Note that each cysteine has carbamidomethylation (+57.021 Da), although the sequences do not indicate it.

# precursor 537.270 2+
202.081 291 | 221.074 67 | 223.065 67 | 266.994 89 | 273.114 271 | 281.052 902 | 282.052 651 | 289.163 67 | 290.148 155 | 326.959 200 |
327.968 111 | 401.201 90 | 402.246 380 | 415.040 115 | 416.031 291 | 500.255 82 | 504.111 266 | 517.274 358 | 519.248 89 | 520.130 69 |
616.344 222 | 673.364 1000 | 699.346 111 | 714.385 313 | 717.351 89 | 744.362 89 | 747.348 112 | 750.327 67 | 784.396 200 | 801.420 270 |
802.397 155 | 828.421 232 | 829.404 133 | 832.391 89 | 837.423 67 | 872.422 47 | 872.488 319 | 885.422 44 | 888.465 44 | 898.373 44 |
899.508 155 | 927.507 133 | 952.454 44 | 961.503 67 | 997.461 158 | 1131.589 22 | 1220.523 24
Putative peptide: SNAQGVDLNR
Probability correct: 0.99
Modifications: none
Monoisotopic mass: 1072.5261 Da
Intensity explained: 31%
Bonds covered: 7 of 9
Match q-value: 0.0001
Observed mass: 1072.525 Da
Order not shown by the fragments: S1-N2, N9-R10
Marked peaks: 289.163 -> y2; 402.246 -> y3; 517.274 -> y4; 616.344 -> y5; 673.364 -> y6; 801.420 -> y7; 202.081 -> b2; 784.396 -> y7-NH3

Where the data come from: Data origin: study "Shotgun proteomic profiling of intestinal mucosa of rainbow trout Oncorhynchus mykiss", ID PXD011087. The biological material was derived from Oncorhynchus mykiss. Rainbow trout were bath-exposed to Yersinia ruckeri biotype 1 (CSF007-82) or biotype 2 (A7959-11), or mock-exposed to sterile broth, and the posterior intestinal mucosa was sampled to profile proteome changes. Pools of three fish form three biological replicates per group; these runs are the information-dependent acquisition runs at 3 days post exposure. Conditions of this sample: material: posterior intestinal mucosa; treatment: mock exposure (sterile tryptic soya broth); time: 3 days post exposure; extract: FASP tryptic digest. Enzyme used for proteolysis: trypsin. The instrument was TripleTOF 5600.